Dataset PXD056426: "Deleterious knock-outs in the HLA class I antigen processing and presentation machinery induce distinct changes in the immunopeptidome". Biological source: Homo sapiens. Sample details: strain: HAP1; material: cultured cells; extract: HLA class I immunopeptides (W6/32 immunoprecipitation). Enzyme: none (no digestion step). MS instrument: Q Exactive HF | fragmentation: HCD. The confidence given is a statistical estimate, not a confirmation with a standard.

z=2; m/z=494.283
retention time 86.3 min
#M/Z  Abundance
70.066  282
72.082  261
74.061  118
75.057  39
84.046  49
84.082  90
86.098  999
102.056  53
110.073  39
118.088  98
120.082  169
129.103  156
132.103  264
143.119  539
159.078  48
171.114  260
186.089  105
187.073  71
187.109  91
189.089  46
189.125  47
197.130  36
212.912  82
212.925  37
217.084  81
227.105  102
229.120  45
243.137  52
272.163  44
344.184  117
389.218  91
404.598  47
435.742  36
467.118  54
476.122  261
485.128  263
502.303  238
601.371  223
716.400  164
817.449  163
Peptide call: GLTDVIRDV 0.99
Modifications: none | Molecular formula: C42H74N12O15 | Share of listed intensity explained: 56% | Cleavages seen: 6 of 8 | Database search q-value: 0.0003 | Protein match: F-box/LRR-repeat protein 18 (FBXL18, Q96ME1) | Residues: 686-694 | Protein's organism: Homo sapiens | Observed mass: 986.551 Da | Residues the ladder does not order: G1-L2, R7-D8
Ions assigned: y(1) at 118.088 | y(3) at 389.218 | y(4) at 502.303 | y(5) at 601.371 | y(6) at 716.400 | y(7) at 817.449 | b(2) at 171.114 | b(3) at 272.163 | b(8)^2 at 435.742 | a(2) at 143.119 | int. TD-CO at 189.089 | int. TD at 217.084 | Imm-V at 72.082 | Imm-T at 74.061 | Imm-L/I at 86.098